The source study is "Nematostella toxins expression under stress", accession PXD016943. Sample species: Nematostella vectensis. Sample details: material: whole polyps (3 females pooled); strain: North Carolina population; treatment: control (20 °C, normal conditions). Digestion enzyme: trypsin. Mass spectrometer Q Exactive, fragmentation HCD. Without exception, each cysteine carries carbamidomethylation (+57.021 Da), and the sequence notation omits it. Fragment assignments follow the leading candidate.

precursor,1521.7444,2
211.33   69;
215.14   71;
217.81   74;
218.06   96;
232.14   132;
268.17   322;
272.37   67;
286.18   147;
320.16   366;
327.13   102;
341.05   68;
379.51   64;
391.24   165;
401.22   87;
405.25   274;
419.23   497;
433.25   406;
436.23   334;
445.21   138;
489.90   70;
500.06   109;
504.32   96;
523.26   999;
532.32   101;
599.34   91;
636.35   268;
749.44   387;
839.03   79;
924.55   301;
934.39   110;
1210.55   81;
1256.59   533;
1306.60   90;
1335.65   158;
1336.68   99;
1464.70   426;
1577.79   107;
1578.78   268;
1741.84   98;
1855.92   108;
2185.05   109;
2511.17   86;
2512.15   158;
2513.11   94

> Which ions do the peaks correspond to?
232.14 → y2
436.23 → y4
523.26 → y5
636.35 → y6
749.44 → y7
1335.65 → y12
1464.70 → y13
1577.79 → y14
2185.05 → y19
2511.17 → y22
215.14 → b2
286.18 → b3
433.25 → b4
532.32 → b5
1578.78 → b14
268.17 → b3-H2O
405.25 → a4
504.32 → a5
218.06 → internal GC
320.16 → internal TAF
327.13 → internal PND
419.23 → internal TAFV

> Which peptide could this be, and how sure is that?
{"ITAFVPNDGCLNYIEENDEVLISGFGR": "high, 99%"}

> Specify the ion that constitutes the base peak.
The ion y5 accounts for m/z 523.26: the last 5 residues (SGFGR), charge 1+.

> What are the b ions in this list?
b2, b3, b4, b5 and b14.

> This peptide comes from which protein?
Small ribosomal subunit protein uS12 (NEMVEDRAFT_v1g177191, A7RFJ1), residues 81 to 107.

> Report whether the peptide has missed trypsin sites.
The peptide contains none.